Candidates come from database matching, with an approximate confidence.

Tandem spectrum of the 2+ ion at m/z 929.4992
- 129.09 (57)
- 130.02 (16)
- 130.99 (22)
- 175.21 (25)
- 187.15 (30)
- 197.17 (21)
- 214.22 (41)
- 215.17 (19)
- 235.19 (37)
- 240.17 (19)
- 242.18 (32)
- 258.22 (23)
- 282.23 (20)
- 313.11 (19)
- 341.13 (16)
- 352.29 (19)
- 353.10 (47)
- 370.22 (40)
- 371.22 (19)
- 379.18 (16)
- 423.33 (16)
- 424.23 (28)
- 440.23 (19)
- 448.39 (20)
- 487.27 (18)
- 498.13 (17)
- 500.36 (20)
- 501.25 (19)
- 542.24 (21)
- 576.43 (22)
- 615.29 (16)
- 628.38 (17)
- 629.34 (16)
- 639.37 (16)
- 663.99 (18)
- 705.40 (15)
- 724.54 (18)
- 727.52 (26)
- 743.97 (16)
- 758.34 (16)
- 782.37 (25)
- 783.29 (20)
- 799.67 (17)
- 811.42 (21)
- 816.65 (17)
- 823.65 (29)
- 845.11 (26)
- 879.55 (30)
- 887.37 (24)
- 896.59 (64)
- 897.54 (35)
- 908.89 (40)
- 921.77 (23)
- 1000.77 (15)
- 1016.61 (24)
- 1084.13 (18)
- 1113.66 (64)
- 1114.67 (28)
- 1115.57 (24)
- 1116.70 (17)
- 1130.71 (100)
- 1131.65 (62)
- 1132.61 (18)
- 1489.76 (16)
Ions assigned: 799.67 (y7), 896.59 (y8 +P), 1130.71 (y10 +PH), 242.18 (b2 +QL), 370.22 (b3 +Q), 542.24 (b5 +AT), 782.37 (y7-NH3), 879.55 (y8-NH3), 1016.61 (y9-NH3), 1113.66 (y10-NH3), 352.29 (b3-H2O), 353.10 (b3-NH3), 423.33 (b4-H2O), 424.23 (b4-NH3), 214.22 (a2), 897.54 (y8 M+1), 1114.67 (y10-NH3 M+1), 1131.65 (y10 M+1)
Top candidate: QLQATSVPHPVSRPLNN, probability 0.90
Modified residues: none; Elemental formula: C80H132N26O25; Bond coverage: 6 of 16; Protein: Aurora kinase A (AURKA, O14965); Organism: Homo sapiens; Precursor neutral mass: 1856.984 Da

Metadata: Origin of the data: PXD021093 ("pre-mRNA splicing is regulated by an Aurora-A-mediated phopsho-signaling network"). Derived from Homo sapiens. Affinity purification–mass spectrometry was used to find proteins associated with the Aurora-A kinase in mitotically arrested human osteosarcoma cells. GFP-Aurora-A pull-downs from stably expressing U2OS cells were compared with anti-GFP pull-downs from wild-type U2OS cells as a control for non-specific binding, in biological triplicates injected in two fractions. The sample was digested using trypsin. Run on Orbitrap Fusion. Low-resolution MS/MS; allow 0.5 m/z on fragment masses.